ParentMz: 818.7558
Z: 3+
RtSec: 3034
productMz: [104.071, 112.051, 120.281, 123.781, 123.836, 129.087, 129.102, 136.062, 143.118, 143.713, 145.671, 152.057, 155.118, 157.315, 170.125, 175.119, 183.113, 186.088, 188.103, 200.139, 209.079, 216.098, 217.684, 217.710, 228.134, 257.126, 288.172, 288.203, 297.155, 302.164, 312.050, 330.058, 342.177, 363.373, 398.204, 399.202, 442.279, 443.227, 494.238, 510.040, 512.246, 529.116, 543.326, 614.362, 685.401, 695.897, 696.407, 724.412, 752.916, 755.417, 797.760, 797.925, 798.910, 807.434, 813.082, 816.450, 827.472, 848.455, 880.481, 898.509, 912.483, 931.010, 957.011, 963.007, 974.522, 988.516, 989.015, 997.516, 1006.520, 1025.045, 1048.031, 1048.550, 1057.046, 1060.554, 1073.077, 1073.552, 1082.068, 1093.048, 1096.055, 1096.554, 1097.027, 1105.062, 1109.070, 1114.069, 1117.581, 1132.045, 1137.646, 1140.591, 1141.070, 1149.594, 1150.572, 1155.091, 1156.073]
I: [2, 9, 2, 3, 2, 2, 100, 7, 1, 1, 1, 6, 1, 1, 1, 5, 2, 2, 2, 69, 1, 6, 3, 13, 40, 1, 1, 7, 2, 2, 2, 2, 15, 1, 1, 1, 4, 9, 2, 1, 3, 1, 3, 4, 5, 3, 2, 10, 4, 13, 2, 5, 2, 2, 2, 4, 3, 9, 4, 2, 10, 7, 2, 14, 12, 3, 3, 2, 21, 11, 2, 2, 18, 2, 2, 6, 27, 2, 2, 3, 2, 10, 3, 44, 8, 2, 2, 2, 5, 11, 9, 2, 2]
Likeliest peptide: [+57.0215]-VANTSTQTM[+15.9949]GPRPAAAAAAATPAVR - moderate
Neutral mass: 2453.246 Da
Annotated peaks: a1+ = 129.102, y1+ = 175.119, internal AN = 186.088, internal NT-CO = 188.103, a2+ = 200.139, internal NT = 216.098, b2+ = 228.134, b3+ = 342.177, y4+ = 442.279, b4+ = 443.227, b5-H2O+ = 512.246, y5+ = 543.326, y6+ = 614.362, y7+ = 685.401, y15++ = 695.897, y16++ = 724.412, y17++ = 797.925, parent-NH3+++ = 813.082, y18-CH4SO++ = 816.450, y9+ = 827.472, y18++ = 848.455, y19-CH4SO++ = 880.481, y10+ = 898.509, y19++ = 912.483, y20-CH4SO++ = 931.010, y20++ = 963.007, y21-CH4SO++ = 974.522, y21-H2O++ = 997.516, y21++ = 1006.520, y22-CH4SO++ = 1025.045, y22-H2O++ = 1048.031, y22++ = 1057.046, y23-CH4SO++ = 1082.068, y23-H2O++ = 1105.062, y23++ = 1114.069, y24-CH4SO++ = 1117.581, y13+ = 1137.646, b24++ = 1140.591, y24-NH3++ = 1141.070, y24++ = 1149.594

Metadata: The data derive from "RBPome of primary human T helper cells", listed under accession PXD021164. The sample was prepared from Homo sapiens. enzyme=trypsin. Spectra were acquired by HCD fragmentation; the instrument was Q Exactive HF.